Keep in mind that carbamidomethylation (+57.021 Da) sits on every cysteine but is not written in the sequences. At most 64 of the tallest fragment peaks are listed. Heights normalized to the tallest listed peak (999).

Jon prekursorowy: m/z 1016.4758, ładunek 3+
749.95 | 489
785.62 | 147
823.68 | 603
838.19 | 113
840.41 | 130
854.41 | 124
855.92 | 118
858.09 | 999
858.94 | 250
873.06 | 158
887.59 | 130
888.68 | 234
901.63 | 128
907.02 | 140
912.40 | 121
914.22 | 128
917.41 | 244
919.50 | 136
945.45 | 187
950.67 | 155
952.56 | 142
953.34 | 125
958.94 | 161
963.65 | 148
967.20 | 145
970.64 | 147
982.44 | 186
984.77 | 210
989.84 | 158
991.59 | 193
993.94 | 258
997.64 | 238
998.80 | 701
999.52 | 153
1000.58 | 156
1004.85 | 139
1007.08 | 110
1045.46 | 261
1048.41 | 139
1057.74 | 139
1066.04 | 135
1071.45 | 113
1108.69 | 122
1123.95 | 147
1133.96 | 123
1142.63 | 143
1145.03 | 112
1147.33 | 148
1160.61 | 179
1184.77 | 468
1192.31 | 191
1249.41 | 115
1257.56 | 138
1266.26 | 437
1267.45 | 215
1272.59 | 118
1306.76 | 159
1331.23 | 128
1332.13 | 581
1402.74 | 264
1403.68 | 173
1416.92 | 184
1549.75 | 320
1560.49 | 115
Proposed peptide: NTGLMYGTGDHVGVFPENLQENVEEAAR
Chance of being right: 0.99
Alternative assignments: -
Share of listed intensity explained: 33%; Bond coverage: 11 of 27; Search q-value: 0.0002; Protein match: NADPH--cytochrome P450 reductase (KP509_14G071500, A0A8T2T936); Location: 310-337; Species: Ceratopteris richardii
Explained peaks:
749.95 | 489 [y(13)++]
785.62 | 147 [?]
823.68 | 603 [y(14)++]
838.19 | 113 [?]
840.41 | 130 [?]
854.41 | 124 [?]
855.92 | 118 [?]
858.09 | 999 [?]
858.94 | 250 [?]
873.06 | 158 [y(15)++]
887.59 | 130 [?]
888.68 | 234 [b(17)++]
901.63 | 128 [y(16)++]
907.02 | 140 [?]
912.40 | 121 [?]
914.22 | 128 [?]
917.41 | 244 [y(8)]
919.50 | 136 [?]
945.45 | 187 [b(18)++]
950.67 | 155 [?]
952.56 | 142 [?]
953.34 | 125 [?]
958.94 | 161 [?]
963.65 | 148 [?]
967.20 | 145 [?]
970.64 | 147 [?]
982.44 | 186 [?]
984.77 | 210 [?]
989.84 | 158 [?]
991.59 | 193 [?]
993.94 | 258 [?]
997.64 | 238 [?]
998.80 | 701 [?]
999.52 | 153 [?]
1000.58 | 156 [?]
1004.85 | 139 [?]
1007.08 | 110 [?]
1045.46 | 261 [y(9)]
1048.41 | 139 [?]
1057.74 | 139 [?]
1066.04 | 135 [b(20)++]
1071.45 | 113 [?]
1108.69 | 122 [?]
1123.95 | 147 [?]
1133.96 | 123 [?]
1142.63 | 143 [?]
1145.03 | 112 [?]
1147.33 | 148 [?]
1160.61 | 179 [?]
1184.77 | 468 [y(22)++]
1192.31 | 191 [?]
1249.41 | 115 [?]
1257.56 | 138 [?]
1266.26 | 437 [y(23)++]
1267.45 | 215 [?]
1272.59 | 118 [y(11)]
1306.76 | 159 [?]
1331.23 | 128 [?]
1332.13 | 581 [?]
1402.74 | 264 [b(14)]
1403.68 | 173 [b(14) isotope]
1416.92 | 184 [y(26)++]
1549.75 | 320 [b(15)]
1560.49 | 115 [?]

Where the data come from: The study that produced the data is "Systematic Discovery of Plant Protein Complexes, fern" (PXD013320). Material from Ceratopteris richardii was analysed. Experimental condition: run type: fraction series; material: frond extract; extract: native extract, size exclusion chromatography. Digestion enzyme: trypsin. What were the spectra measured on? Orbitrap Fusion. The fragment scans are low resolution (about ±0.5 m/z).